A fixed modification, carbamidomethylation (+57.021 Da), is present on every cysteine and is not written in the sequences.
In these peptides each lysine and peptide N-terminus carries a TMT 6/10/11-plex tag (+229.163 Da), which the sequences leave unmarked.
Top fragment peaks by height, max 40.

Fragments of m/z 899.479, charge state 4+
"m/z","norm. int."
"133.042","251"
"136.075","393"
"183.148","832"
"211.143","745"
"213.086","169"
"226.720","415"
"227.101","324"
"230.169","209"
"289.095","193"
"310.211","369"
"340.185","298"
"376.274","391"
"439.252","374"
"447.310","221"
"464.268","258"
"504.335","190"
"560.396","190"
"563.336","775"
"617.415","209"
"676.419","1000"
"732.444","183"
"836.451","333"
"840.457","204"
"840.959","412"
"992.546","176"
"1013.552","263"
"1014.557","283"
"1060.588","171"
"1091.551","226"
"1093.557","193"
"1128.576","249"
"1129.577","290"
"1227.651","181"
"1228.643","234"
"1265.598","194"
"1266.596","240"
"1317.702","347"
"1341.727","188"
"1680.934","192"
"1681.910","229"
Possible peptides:
#1 YAVICQENGLVPIVEPEILVDGSHDIEK (prob. 60%)
#2 YAVICQENGLVPIVEPEILVDGSHDIQK selected as M+1 (prob. 30%)
Another sequence also explains some of the peaks.
Measured neutral mass: 3593.887 Da
Assigned peaks (top candidate): {"133.042": "imm. C(cam)", "136.075": "imm. Y", "230.169": "whole tag", "310.211": "internal-LVP", "340.185": "internal-PEI", "376.274": "y1", "439.252": "internal-PIVE", "464.268": "b2", "563.336": "b3", "676.419": "b4", "836.451": "b5", "840.959": "y13^2+", "1014.557": "y7", "1093.557": "b7", "1129.577": "y8", "1228.643": "y9", "1341.727": "y10", "1680.934": "y13", "1681.910": "y13 isotope"}

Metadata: The sample derives from Arabidopsis thaliana. The study compares the proteome response to endoplasmic reticulum stress, induced by tunicamycin, in seedlings of two Arabidopsis ecotypes (Col and Ler) differing in stress sensitivity, with a bzip28 bzip60 double mutant in the Col background as a further control. Untreated and treated seedlings were analysed in three biological replicates using TMT isobaric labelling, so each run holds a mix of conditions. Experimental condition: material: whole seedlings. enzyme=trypsin. MS instrument: Q Exactive | fragmentation: HCD.